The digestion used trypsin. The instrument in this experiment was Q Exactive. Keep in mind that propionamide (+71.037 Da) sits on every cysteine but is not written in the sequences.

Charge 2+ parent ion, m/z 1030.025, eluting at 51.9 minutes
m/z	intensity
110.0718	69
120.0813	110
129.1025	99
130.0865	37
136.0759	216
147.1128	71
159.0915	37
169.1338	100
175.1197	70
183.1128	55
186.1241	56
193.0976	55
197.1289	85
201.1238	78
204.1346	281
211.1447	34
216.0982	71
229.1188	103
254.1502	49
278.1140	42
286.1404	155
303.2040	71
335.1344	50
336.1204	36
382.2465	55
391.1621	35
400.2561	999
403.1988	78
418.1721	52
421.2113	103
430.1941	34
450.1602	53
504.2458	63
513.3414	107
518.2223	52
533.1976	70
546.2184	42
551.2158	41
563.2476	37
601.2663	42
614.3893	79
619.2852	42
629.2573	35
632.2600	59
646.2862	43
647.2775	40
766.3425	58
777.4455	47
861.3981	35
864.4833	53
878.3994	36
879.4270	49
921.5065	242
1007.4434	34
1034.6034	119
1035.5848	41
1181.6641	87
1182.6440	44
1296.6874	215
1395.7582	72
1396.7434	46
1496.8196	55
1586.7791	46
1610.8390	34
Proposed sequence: IDGYNTVDFLGSYTLPVGK
Assignment confidence: high, 99%
Other contenders: n/a
Measured neutral mass: 2058.035 Da | Order not shown by the fragments: I1-D2, F9-L10
Fragment ions: y4 400.26, y2 204.13, y9 921.51, immonium Y 136.08, y12 1296.69, b3 286.14, immonium F 120.08, y5 513.34, int. LGSY 421.21, b2 229.12, int. PV-CO 169.13, y1-H2O 129.10, y11 1181.66, int. PV 197.13, y6 614.39, a2 201.12, y13 1395.76, y3 303.20, int. NT 216.10, y1 147.11, y2-H2O 186.12, y4-H2O 382.25, y14 1496.82, int. DGYN 450.16, y8 864.48, int. GYN 335.13, int. PVG 254.15, y7 777.45, b6-H2O 646.29, b5-NH3 546.22, int. YN 278.11, y1-NH3 130.09, b5 563.25, int. DGY 336.12, b8 878.40, int. NTVD 430.19, y15 1610.84, b9-H2O 1007.44, int. LP 211.14